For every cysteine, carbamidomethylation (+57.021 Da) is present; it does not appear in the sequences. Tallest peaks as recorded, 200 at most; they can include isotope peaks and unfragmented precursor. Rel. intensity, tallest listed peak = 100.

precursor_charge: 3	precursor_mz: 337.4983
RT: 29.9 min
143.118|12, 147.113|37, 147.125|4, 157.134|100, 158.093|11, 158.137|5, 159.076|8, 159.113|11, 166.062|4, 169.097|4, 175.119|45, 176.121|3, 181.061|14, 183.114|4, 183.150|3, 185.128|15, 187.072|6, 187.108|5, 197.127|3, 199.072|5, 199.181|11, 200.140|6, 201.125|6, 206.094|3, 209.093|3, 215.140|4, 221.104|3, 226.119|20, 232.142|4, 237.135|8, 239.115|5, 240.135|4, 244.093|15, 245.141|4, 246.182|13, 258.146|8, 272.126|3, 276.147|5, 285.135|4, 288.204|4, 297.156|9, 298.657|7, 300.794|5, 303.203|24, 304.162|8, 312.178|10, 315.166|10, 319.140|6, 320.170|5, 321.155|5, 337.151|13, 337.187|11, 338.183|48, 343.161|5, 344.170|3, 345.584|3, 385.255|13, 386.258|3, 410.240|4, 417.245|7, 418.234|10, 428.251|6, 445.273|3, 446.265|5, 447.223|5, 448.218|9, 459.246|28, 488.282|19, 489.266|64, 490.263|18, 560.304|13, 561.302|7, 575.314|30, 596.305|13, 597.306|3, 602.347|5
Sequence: EDAVHFHR
Reliability: good, 90%
Modifications: none
Elemental formula: C44H63N15O13
Calculated monoisotopic mass: 1009.4730 Da
Mass error: +0.1 ppm
Cleavages seen: 4 of 7
Fragment ions: {"175.119": "y1", "459.246": "y3", "596.305": "y4", "158.093": "y1-NH3", "312.178": "y2", "298.657": "y4++", "597.306": "y4 iso1", "176.121": "y1 iso1"}

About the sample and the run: The sample under study is from Rattus norvegicus. The proteins had been digested by trypsin. For these measurements the instrument was Q Exactive and fragmentation was done by HCD.